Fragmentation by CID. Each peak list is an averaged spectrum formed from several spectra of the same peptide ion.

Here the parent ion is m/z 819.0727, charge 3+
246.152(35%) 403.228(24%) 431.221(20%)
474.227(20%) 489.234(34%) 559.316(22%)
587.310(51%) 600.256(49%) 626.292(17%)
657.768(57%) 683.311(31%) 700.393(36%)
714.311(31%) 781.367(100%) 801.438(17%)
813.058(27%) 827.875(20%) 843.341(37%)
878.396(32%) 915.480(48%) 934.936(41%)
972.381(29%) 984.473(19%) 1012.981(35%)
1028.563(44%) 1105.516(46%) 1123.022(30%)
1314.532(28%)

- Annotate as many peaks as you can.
  y2 = 246.15, a4 = 403.23, b4 = 431.22, int(PGYGV) = 474.23, y5 = 489.23, a6 = 559.32, b6 = 587.31, y12++ = 600.26, y6 = 626.29, y13++ = 657.77, y7 = 683.31, b7 = 700.39, y14++ = 714.31, y23+++ = 781.37, b8 = 801.44, precursor-H2O+++ = 813.06, y16++ = 827.88, y8 = 843.34, y17++ = 878.40, b9 = 915.48, y18++ = 934.94, y9 = 972.38, y19++ = 984.47, y20++ = 1012.98, b10 = 1028.56, b22++ = 1105.52, y22++ = 1123.02, y13 = 1314.53

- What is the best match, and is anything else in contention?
  LPGYGVLTNIIN(+0.98)GGLEC(+57.02)GHGADAR
Assignment confidence: good, 95%
Also possible: PLGYGVLTNIIN(+0.98)GGLEC(+57.02)GHGADAR, speculative, 5%
These differ by one swap of neighbours.